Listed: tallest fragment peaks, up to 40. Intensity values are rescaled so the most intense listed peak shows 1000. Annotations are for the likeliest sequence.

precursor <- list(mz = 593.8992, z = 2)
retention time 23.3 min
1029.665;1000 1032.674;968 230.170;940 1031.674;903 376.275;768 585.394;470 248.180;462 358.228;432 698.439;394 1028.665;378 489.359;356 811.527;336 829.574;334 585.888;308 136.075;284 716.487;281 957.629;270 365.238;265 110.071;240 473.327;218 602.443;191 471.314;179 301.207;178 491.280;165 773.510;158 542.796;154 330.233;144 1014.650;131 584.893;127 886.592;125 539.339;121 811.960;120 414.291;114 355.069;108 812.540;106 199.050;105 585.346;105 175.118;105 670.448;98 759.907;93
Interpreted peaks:
mz,ion
230.170,cleaved tag
301.207,b1
330.233,y4++
376.275,y1
414.291,b2
489.359,y2
584.893,precursor-H2O++
602.443,y3
670.448,a5
698.439,b5
773.510,y5
811.527,b6
886.592,y6
Match: [TMT6plex]-ALNGLIK[TMT6plex]
Reliability: 0.99
Mods: a TMT 6/10/11-plex tag on the N-terminus and a TMT 6/10/11-plex tag on K7
Molecular formula: C49[13C]8H101N11[15N]2O13
Theoretical neutral mass: 1185.7851 Da
Mass error: -1.0 ppm
Share of listed intensity explained: 32%
Cleavages seen: 6 of 6
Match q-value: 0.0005
Taxon: Chaetomium thermophilum
Observed mass: 1185.784 Da

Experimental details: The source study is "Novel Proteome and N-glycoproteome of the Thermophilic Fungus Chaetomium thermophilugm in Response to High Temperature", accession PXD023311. The sample originates from Thermochaetoides thermophila. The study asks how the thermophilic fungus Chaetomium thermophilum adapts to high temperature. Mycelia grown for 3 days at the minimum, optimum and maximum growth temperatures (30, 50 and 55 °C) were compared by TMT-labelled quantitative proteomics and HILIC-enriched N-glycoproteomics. Sample conditions: strain: CGMCC 3.17990; material: mycelium; medium: CCM medium; time: 3 days growth; temperature: 30, 50 and 55 °C mixed in one TMT set; fraction: 9. Digestion: trypsin. MS/MS on Q Exactive Plus, fragmentation by HCD.